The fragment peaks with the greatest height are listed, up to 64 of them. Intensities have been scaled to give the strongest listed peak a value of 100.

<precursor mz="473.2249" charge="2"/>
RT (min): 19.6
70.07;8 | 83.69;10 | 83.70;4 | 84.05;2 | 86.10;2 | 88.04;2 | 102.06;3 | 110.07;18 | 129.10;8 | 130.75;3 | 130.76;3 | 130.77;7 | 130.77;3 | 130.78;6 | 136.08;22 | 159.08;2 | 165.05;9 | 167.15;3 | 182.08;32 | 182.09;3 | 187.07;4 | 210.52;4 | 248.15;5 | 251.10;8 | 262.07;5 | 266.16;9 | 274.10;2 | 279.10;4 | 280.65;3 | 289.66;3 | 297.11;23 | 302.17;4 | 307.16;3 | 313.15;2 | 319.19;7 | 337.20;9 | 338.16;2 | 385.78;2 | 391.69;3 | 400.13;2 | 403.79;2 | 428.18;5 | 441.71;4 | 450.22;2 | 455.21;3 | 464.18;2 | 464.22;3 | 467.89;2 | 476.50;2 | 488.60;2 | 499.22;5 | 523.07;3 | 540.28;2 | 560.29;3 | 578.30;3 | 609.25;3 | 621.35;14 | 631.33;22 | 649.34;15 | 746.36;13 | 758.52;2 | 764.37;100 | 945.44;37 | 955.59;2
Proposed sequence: HKAPGSADY (0.99)
Elemental formula: C41H60N12O14 | Precursor error: +0.1 ppm | Intensity explained: 74% | Backbone bonds with an ion: 5 of 8 | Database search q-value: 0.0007 | From protein: Uncharacterized protein C6orf132 (C6orf132, Q5T0Z8) | Taxon: Homo sapiens | Observed mass: 944.435 Da
Matched peaks: b8 at 764.37, prec at 945.44, y1 at 182.08, y2 at 297.11, b7-H2O at 631.33, imm(Y) at 136.08, imm(H) at 110.07, b7 at 649.34, a7 at 621.35, b8-H2O at 746.36, b3 at 337.20, b2 at 266.16, imm(P) at 70.07, b3-H2O at 319.19, b2-H2O at 248.15, internal PGSAD at 428.18, y2-H2O at 279.10, internal AD at 187.07, b6 at 578.30, y6 at 609.25, b6++ at 289.66, b6-H2O++ at 280.65, prec-H2O++ at 464.22, b6-H2O at 560.29, internal SA at 159.08, imm(D) at 88.04, internal APGS at 313.15, internal SAD at 274.10

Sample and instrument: The sample is from Homo sapiens. Take into account that no protease digestion was applied to these peptides. Run on Q Exactive HF.